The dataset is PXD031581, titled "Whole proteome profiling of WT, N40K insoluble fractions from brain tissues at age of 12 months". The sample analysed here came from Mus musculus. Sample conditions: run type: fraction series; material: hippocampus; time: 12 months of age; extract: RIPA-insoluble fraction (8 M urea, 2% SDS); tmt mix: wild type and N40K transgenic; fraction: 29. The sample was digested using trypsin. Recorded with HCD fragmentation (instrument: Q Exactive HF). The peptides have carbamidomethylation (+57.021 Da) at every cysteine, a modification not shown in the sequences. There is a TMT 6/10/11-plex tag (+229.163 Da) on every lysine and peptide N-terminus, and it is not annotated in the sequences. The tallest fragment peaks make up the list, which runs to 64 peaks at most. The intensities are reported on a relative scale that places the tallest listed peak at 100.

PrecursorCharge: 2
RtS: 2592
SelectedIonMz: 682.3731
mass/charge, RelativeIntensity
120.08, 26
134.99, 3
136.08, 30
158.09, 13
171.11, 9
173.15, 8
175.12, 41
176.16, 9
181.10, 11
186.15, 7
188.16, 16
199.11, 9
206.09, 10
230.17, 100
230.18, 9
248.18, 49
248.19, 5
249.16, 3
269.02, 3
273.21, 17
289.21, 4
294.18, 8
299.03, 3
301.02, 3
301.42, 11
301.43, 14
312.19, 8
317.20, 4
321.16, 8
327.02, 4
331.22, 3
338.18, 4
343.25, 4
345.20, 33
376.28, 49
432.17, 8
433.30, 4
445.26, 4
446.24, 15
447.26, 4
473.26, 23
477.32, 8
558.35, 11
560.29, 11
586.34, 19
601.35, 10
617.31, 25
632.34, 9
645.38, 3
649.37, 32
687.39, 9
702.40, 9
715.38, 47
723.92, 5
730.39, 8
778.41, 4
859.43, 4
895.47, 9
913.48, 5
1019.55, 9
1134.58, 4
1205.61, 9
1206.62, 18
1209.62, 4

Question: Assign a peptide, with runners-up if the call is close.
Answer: DQLEPTLYR
Reliability: 0.99
Runners-up: none in contention

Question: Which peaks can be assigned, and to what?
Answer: Imm-Y 136.08, y1-NH3 158.09, y1 175.12, intact tag 230.17, int(PTL-H2O) 294.18, int(PTL) 312.19, a1 317.20, y2-NH3 321.16, y2 338.18, b1 345.20, a2 445.26, b2 473.26, a3 558.35, b3 586.34, y5-NH3 632.34, y5 649.37, a4 687.39, b4 715.38, y6 778.41, b6-H2O 895.47, b6 913.48, y8 1019.55